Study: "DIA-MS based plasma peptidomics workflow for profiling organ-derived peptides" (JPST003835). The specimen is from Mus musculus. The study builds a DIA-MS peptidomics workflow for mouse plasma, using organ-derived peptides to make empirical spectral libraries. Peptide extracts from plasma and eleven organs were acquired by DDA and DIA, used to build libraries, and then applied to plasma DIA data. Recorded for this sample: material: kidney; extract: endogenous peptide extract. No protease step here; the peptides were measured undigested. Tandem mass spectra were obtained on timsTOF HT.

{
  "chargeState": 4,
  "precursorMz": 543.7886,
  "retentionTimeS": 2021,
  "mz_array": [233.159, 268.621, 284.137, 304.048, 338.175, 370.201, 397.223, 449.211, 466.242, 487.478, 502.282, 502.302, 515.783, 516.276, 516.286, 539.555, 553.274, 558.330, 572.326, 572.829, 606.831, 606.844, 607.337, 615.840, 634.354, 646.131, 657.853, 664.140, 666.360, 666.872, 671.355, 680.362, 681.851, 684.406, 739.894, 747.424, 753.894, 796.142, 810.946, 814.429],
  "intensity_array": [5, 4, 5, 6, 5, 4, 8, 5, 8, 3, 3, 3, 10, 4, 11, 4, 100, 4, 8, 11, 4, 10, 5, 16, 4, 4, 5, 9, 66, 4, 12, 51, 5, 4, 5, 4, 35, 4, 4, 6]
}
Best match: RIHKPDPWLSEFLSQYR
Match probability: 99%
Share of listed intensity explained: 76%
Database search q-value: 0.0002
Observed mass: 2171.125 Da
Residues the ladder does not order: R1-D6, P7-W8, Q15-R17
Ions assigned:
m/z 397.223: int. PWL
m/z 449.211: y3-NH3
m/z 466.242: y3
m/z 515.783: b8++
m/z 516.286: b8++ M+1
m/z 553.274: y4
m/z 572.326: b9++
m/z 572.829: b9++ M+1
m/z 606.831: b10-H2O++
m/z 607.337: b10-H2O++ M+1
m/z 615.840: b10++
m/z 666.360: y5
m/z 671.355: b11-H2O++
m/z 680.362: b11++
m/z 747.424: b6
m/z 753.894: b12++